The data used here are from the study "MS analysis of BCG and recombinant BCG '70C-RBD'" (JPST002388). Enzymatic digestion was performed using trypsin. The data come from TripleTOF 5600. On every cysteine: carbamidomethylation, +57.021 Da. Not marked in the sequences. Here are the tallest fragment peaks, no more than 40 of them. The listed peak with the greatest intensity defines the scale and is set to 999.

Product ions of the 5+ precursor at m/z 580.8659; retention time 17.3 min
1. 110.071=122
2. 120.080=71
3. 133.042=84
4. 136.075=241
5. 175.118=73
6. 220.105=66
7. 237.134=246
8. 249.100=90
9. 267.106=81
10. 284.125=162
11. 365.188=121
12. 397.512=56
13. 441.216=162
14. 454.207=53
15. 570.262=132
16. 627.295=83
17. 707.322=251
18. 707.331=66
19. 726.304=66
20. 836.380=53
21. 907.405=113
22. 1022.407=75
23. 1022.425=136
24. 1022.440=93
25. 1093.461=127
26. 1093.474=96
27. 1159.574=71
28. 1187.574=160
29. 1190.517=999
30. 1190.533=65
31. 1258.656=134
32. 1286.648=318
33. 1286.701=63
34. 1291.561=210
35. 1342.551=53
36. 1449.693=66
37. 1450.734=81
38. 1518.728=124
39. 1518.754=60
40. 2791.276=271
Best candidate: VHQFDKVEGFVYCTPADAEHEHER
Chance of being right: 99%
Close rivals: nothing close
Modifications: only the fixed ones
Calculated monoisotopic mass: 2899.2984 Da
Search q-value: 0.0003
Neutral mass: 2899.293 Da
Fragment annotation: 175.12 y(1) | 441.22 y(3) | 570.26 y(4) | 707.32 y(5) | 836.38 y(6) | 907.41 y(7) | 454.21 y(7)++ | 1022.43 y(8) | 1093.46 y(9) | 1190.52 y(10) | 397.51 y(10)+++ | 1291.56 y(11) | 726.30 y(12)++ | 237.13 b(2) | 365.19 b(3) | 627.30 b(5) | 1187.57 b(10) | 1286.65 b(11) | 1449.69 b(12) | 1159.57 a(10) | 1258.66 a(11) | 249.10 internal-EH-H2O | 267.11 internal-EH | 284.13 internal-PAD | 110.07 immonium H | 120.08 immonium F | 133.04 immonium C(cam) | 136.08 immonium Y